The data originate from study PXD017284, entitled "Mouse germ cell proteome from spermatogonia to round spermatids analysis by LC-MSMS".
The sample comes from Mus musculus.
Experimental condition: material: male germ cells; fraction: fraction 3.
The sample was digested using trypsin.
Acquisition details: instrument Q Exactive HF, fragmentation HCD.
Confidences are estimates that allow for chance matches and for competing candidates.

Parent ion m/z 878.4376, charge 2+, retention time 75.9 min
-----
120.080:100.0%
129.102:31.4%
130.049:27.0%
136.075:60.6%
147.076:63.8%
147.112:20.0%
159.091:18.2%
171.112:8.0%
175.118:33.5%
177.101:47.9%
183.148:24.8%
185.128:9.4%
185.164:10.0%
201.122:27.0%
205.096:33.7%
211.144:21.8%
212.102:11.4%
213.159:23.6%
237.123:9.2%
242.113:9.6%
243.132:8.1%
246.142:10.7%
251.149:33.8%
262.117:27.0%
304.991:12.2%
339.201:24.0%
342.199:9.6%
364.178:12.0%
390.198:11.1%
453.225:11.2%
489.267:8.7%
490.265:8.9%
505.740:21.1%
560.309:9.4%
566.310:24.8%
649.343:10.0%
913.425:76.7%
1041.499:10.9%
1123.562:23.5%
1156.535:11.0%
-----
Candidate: HLMALTMDPLQTASVQ [99%]
Formula: C75H126N20O24S2 | Error: -5.1 ppm | Share of listed intensity explained: 35% | From protein: Adenylosuccinate lyase (Adsl, P54822) | Position in protein: 310-325 | Protein's organism: Mus musculus | Measured neutral mass: 1754.861 Da | Order taken from the database: H1-L2, M3-A4, T6-D8, Q11-S14
Matched peaks:
y1-NH3	130.049
y1	147.076
y2	246.142
b2	251.149
internal-PLQ	339.201
b3-H2O	364.178
b4	453.225
b9^2+	505.740
b5	566.310
b6-H2O	649.343
b8	913.425
b10	1123.562